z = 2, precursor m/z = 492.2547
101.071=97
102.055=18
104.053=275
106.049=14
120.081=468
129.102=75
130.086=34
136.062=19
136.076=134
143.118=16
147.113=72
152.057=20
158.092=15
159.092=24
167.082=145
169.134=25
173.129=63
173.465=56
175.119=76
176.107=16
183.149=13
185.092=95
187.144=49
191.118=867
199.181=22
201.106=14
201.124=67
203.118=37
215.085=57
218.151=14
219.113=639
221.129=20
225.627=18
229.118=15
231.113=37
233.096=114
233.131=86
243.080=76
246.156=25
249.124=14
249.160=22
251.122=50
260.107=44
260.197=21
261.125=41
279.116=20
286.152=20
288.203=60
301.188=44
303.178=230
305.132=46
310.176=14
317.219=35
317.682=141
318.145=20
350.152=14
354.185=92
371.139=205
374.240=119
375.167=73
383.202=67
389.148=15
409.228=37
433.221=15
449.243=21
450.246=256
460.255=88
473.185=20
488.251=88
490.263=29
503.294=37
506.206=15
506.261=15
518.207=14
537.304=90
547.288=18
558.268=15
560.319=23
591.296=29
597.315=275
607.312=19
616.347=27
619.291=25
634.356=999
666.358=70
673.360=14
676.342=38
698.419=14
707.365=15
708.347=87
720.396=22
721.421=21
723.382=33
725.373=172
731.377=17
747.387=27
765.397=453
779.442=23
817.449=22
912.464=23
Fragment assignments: 104.053 -> immonium M, 120.081 -> immonium F, 129.102 -> y1-H2O, 130.086 -> y1-NH3, 136.076 -> immonium Y, 147.113 -> y1, 191.118 -> a2, 219.113 -> b2, 233.131 -> int. PY-CO, 251.122 -> int. FM-CO, 260.197 -> y2, 261.125 -> int. PY, 279.116 -> int. FM, 317.219 -> y3, 317.682 -> y6^2, 318.145 -> int. PYG, 350.152 -> b3, 374.240 -> y4, 375.167 -> int. PYGG, 383.202 -> y7^2, 488.251 -> int. PYGGI, 537.304 -> y5, 634.356 -> y6, 765.397 -> y7, 912.464 -> y8
Peptide candidates:
1. AFMPYGGIK, probability 0.99
Mods: none | Calculated mass: 982.4946 Da | Error: +0.2 ppm | Intensity explained: 57% | Backbone bonds with an ion: 8 of 8 | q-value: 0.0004

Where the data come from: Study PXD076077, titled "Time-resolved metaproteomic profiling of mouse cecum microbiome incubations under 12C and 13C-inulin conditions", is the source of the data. Protease: trypsin. These are HCD spectra acquired on Orbitrap Fusion.